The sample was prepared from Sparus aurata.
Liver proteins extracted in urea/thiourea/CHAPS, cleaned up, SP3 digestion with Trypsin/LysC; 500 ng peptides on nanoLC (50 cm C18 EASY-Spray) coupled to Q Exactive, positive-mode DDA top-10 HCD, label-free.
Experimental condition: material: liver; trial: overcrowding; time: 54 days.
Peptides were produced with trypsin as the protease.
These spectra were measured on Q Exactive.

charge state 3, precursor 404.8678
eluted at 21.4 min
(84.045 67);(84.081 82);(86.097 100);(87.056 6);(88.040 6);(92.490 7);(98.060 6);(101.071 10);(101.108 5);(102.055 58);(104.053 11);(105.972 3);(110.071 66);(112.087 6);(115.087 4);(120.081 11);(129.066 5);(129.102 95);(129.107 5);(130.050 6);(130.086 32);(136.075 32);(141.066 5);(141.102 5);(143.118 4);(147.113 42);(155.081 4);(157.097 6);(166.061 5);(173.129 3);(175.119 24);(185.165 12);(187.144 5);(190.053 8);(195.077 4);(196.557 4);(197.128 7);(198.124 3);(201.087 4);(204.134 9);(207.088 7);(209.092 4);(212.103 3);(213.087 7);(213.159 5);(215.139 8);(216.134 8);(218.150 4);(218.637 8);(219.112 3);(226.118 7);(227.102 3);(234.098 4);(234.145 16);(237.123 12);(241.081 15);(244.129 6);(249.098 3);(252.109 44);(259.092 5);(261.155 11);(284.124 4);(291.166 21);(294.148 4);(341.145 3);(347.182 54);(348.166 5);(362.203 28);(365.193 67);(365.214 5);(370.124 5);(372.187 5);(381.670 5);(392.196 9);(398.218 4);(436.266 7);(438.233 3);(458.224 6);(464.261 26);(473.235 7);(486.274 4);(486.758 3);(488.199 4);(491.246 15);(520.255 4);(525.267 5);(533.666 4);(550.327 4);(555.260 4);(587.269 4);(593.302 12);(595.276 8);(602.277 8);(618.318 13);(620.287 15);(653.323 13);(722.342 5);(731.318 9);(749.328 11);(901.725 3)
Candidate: HNLVEEEAGSK
Confidence: 0.99
Formula: C50H81N15O20
Monoisotopic mass: 1211.5782 Da
Matched intensity: 71%
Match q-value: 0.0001
Marked peaks:
- 86.097: imm L/I
- 129.102: y1-H2O
- 84.081: imm K-NH3
- 84.045: imm E-H2O
- 365.193: b3
- 110.071: imm H
- 102.055: imm E
- 347.182: b3-H2O
- 252.109: b2
- 147.113: y1
- 130.086: y1-NH3
- 362.203: y4
- 464.261: b4
- 291.166: y3
- 234.145: y2
- 241.081: EE-H2O internal
- 620.287: y6
- 491.246: y5
- 185.165: LV-CO internal
- 237.123: y5-H2O(2+)
- 593.302: b5
- 749.328: y7
- 101.071: AG-CO internal
- 731.318: y7-H2O
- 602.277: y6-H2O
- 216.134: y2-H2O
- 436.266: a4
- 473.235: y5-H2O
- 87.056: imm N
- 129.066: AG internal
- 101.108: imm K
- 259.092: EE internal
- 722.342: b6
- 213.159: LV internal
- 348.166: b3-NH3
- 201.087: EA internal
- 234.098: b2-H2O